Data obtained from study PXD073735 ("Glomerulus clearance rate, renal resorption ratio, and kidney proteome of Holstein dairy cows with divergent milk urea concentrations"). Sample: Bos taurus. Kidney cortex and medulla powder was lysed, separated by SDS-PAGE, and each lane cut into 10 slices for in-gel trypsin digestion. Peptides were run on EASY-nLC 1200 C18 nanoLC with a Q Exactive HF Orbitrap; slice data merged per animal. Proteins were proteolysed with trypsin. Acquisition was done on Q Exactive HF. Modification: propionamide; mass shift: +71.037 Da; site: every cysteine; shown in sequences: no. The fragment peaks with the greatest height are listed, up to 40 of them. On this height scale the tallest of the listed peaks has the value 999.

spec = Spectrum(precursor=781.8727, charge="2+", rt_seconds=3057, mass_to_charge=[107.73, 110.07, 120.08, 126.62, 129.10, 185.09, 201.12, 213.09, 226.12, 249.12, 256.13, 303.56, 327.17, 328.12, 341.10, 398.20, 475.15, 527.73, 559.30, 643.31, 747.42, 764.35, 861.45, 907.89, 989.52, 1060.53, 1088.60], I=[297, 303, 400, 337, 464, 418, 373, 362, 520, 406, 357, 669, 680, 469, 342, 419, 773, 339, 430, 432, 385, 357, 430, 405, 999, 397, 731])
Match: DPDM(+15.99)VQNAVSETIK
Match confidence: 90%
Calculated monoisotopic mass: 1561.7294 Da; Mass error: +0.9 ppm; Cleavages seen: 6 of 13; Protein: 2,4-dienoyl-CoA reductase [(3E)-enoyl-CoA-producing], mitochondrial (DECR1, A0A3Q1LNW7); Protein positions: 114-127; Taxon: Bos taurus; Observed mass: 1561.731 Da
Peak annotations: y9 989.52, b4 475.15, y10 1088.60, b3 328.12, y1-H2O 129.10, y5-H2O 559.30, y8 861.45, a2 185.09, y7 747.42, b2 213.09